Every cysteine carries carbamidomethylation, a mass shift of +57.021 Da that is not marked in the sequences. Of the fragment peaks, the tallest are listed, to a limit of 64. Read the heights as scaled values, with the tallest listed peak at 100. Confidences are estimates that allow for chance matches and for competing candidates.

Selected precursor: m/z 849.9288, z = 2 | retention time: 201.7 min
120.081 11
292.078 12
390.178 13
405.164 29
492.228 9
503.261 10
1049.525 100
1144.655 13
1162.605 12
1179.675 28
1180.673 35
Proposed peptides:
1. FGGQFIPETLSEAFR: 60%
2. something unlisted: 40%
Precursor neutral mass: 1697.843 Da
Assigned peaks: 1049.525: y_9+, 1162.605: y_10+ +I, 390.178: b_4+, 120.081: imm F

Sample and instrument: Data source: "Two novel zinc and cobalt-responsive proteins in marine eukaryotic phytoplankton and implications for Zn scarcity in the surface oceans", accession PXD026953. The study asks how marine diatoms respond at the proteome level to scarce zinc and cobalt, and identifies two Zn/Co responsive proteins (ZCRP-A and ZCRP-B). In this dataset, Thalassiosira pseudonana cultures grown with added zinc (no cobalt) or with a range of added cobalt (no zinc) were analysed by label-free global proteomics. Experimental condition: organism: Thalassiosira pseudonana; strain: CCMP1335; material: whole cells; treatment: zinc added (no cobalt); time: log phase; medium: EDTA-buffered trace metal seawater medium. The digest was prepared with trypsin. MS/MS acquired on Q Exactive.